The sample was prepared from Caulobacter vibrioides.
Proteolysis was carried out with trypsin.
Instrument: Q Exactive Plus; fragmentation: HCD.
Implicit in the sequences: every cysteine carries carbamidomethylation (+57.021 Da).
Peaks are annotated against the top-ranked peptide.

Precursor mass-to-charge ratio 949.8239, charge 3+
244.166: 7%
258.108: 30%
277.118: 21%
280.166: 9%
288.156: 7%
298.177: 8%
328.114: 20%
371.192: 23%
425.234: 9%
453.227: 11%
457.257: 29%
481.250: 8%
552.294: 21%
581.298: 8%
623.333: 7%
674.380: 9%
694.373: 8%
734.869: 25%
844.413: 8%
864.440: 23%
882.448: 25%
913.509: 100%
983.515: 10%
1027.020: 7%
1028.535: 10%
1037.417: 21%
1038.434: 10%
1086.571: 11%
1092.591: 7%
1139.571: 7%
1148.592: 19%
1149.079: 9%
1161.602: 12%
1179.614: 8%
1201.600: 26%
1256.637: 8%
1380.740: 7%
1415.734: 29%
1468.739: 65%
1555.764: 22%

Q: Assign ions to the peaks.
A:
- 674.380: y5
- 913.509: y8
- 457.257: y8^2
- 1028.535: y9
- 1256.637: y11
- 1468.739: y13
- 734.869: y13^2
- 1555.764: y14
- 983.515: y18^2
- 1027.020: y19^2
- 1148.592: y22^2
- 453.227: b4
- 552.294: b5
- 623.333: b6
- 694.373: b7
- 882.448: b9
- 1092.591: b11
- 1179.614: b12
- 1139.571: y22-H2O^2
- 864.440: b9-H2O
- 481.250: b10-H2O^2
- 1161.602: b12-H2O
- 581.298: b12-H2O^2
- 425.234: a4
- 280.166: SPL-H2O internal
- 288.156: SLS internal
- 298.177: SPL internal
- 328.114: PDD internal

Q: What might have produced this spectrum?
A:
1. IAMHVAATSPLSLSPDDLDPAAIEREK, 99%
Apparently also in the isolation window: AGEIITIDGSTGDILAGAPK (2+, m/z 950.01): y2 244.166, b3 258.108, b4 371.192, y12 1086.571, y13 1201.600, y15 1415.734